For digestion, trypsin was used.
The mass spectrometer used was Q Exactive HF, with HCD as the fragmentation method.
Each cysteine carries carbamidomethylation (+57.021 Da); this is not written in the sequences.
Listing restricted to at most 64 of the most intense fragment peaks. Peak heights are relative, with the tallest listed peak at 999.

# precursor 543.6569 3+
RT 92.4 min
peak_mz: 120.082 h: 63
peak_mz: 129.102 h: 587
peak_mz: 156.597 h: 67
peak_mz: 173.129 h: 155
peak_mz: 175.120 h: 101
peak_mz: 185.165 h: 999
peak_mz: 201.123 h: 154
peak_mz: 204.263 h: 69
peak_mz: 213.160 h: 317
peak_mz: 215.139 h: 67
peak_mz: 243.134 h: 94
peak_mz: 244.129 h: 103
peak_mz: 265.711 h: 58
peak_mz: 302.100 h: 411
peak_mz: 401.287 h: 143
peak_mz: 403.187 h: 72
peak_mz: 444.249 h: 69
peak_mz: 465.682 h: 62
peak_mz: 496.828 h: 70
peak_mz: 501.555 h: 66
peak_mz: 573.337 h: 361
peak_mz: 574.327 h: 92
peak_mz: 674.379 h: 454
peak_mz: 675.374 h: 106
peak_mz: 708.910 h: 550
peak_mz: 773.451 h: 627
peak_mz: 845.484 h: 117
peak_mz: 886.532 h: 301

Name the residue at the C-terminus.
That is arginine (R).

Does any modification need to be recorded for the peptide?
None.

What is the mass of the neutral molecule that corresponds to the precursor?
1627.949 Da, obtained as 3 × (m/z − 1.00728).

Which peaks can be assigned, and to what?
173.129 = LS-CO internal | 175.120 = y1 | 185.165 = a2 | 201.123 = LS internal | 213.160 = b2 | 244.129 = DK internal | 401.287 = y3 | 573.337 = y5 | 674.379 = y6 | 708.910 = y13²⁺ | 773.451 = y7 | 886.532 = y8

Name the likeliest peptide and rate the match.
{"VLSLSDKIVTGDLLR": "99%"}